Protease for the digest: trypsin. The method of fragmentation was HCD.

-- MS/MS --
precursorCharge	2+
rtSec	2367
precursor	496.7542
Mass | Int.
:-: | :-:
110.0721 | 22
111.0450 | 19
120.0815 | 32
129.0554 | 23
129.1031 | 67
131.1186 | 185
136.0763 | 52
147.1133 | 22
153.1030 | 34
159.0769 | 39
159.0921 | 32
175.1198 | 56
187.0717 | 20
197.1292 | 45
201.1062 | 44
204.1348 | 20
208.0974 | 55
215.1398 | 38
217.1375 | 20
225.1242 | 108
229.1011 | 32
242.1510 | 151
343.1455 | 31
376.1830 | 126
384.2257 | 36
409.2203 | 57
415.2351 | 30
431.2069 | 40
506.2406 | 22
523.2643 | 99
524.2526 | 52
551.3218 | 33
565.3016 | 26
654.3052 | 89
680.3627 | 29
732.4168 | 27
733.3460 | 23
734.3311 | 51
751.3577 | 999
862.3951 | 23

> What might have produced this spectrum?
LQPMNFSR
Estimated confidence: 99%

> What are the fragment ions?
F immonium 120.08 | y1 175.12 | int. PM-CO 201.11 | b2-NH3 225.12 | int. PM 229.10 | b2 242.15 | int. PMN 343.15 | y6++ 376.18 | y3 409.22 | y7-H2O++ 431.21 | y4-NH3 506.24 | y4 523.26 | y5 654.31 | y6-H2O 733.35 | y6-NH3 734.33 | y6 751.36 | y7-NH3 862.40

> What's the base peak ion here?
mz=751.3577; ion=y6; description=the last 6 residues (PMNFSR), charge 1+

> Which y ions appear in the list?
y1, y3, y4, y5 and y6.

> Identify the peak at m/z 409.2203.
That peak, m/z 409.2203, is y3: the last 3 residues (FSR), charge 1+.

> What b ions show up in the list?
b2.